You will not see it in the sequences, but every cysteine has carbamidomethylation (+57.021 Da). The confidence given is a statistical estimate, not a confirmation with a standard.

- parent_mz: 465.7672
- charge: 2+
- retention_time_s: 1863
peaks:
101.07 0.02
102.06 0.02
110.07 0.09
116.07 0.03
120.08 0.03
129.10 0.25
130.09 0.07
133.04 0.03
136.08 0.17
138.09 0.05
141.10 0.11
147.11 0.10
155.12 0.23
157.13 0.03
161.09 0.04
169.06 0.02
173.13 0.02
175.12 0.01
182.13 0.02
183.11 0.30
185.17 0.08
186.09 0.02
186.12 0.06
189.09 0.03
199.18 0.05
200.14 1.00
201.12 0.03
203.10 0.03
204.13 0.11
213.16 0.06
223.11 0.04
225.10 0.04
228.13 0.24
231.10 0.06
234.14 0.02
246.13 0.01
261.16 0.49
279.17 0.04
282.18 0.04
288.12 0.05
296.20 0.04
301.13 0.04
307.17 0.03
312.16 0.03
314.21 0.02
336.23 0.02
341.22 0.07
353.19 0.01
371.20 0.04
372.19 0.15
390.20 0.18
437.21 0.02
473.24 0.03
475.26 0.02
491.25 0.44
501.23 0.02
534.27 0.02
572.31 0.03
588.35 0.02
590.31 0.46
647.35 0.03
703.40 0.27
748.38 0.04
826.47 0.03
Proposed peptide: NLIVTEGGK
Confidence: 99%
Modifications: none | Formula: C40H71N11O14 | Monoisotopic mass: 929.5182 Da | Error: +1.8 ppm | Share of listed intensity explained: 76%
Fragment matches: 102.06 immonium E, 129.10 y1-18, 130.09 y1-17, 147.11 y1, 173.13 VT-28 internal, 183.11 VT-18 internal, 185.17 IV-28 internal, 186.12 y2-18, 200.14 a2, 201.12 VT internal, 203.10 TE-28 internal, 204.13 y2, 213.16 IV internal, 228.13 b2, 231.10 TE internal, 246.13 y5^2, 261.16 y3, 288.12 TEG internal, 296.20 IVT-18 internal, 314.21 IVT internal, 341.22 b3, 372.19 y4-18, 390.20 y4, 473.24 y5-18, 491.25 y5, 572.31 y6-18, 590.31 y6, 703.40 y7

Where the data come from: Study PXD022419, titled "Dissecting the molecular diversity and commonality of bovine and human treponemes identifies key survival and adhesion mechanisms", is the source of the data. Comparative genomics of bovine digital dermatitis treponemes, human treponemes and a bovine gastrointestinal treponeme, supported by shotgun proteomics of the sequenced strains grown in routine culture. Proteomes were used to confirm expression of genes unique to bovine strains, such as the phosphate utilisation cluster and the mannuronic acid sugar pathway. Experimental condition: material: cell pellet. The digesting enzyme was trypsin. MS instrument: Q Exactive.